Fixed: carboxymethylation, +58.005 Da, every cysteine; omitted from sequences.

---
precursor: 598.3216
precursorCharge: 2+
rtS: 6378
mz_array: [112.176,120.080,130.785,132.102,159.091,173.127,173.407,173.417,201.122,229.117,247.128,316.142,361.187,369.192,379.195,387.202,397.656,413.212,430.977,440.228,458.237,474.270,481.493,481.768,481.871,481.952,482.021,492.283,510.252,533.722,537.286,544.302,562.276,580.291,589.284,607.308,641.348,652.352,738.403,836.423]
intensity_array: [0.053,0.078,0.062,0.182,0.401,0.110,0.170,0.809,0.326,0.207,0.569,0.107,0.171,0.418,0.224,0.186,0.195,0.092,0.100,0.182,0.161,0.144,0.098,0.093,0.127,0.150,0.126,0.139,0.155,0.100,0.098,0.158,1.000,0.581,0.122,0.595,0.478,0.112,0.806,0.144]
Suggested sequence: VTWAPPPSIDL, 99%
PTMs: none
Cleavages seen: 8 of 10
Protein match: Fibronectin (FN1, P02751)
Organism: Homo sapiens
Peak labels:
132.102,y1
159.091,Imm-W
173.127,a2
201.122,b2
229.117,y2-H2O
247.128,y2
369.192,b3-H2O
379.195,int. PPPS
387.202,b3
440.228,b4-H2O
458.237,b4
492.283,int. PPPSI
510.252,int. PPSID
537.286,b5-H2O
544.302,y5
607.308,int. PPPSID
641.348,y6
652.352,b6
738.403,y7
836.423,b8

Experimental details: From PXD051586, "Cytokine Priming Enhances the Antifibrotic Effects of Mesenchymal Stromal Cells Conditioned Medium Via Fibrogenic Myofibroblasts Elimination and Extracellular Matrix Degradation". Species: Homo sapiens. The sample: strain: adipose-derived mesenchymal stromal cells; material: conditioned medium; treatment: none (resting); extract: proteins retained on 3 kDa filter. For digestion, trypsin was used. The experiment used Orbitrap Fusion as its mass spectrometer.